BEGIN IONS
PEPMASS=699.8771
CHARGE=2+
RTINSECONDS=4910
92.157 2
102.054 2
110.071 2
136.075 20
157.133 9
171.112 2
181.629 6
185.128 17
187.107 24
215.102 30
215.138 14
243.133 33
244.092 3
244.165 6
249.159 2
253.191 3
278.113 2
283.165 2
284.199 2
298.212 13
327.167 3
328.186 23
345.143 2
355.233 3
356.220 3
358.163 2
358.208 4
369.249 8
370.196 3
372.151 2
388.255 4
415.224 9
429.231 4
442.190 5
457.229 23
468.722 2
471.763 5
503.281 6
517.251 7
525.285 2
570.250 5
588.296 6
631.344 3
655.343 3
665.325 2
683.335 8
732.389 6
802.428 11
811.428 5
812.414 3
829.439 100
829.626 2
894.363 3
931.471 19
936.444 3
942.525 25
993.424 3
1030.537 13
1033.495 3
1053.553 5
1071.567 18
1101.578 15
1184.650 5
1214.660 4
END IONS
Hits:
1) DVIELPTQDQLK, almost certain
Modified residues: none
Elemental formula: C61H103N15O22
Calculated monoisotopic mass: 1397.7402 Da
Backbone bonds with an ion: 8 of 11
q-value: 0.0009
Order not shown by the fragments: D1-V2, Q10-K12
What each peak is: 388.255 is y3; 503.281 is y4; 631.344 is y5; 732.389 is y6; 829.439 is y7; 415.224 is y7^2+; 942.525 is y8; 471.763 is y8^2+; 1071.567 is y9; 1184.650 is y10; 215.102 is b2; 328.186 is b3; 457.229 is b4; 811.428 is y7-H2O; 812.414 is y7-NH3; 1053.553 is y9-H2O; 187.107 is a2; 429.231 is a4; 215.138 is int(IE-CO); 243.133 is int(IE); 244.092 is int(QD); 327.167 is int(PTQ); 356.220 is int(IEL); 372.151 is int(QDQ); 442.190 is int(PTQD); 570.250 is int(PTQDQ); 683.335 is int(PTQDQL); 102.054 is imm. E

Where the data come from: Sample: Arabidopsis thaliana. The sample: genotype: DCS1 overexpression (YFP tag); treatment: immunoprecipitation bait DCS1 (YFP tag). The protease here was trypsin. Instrument: Orbitrap Fusion (fragmentation by HCD).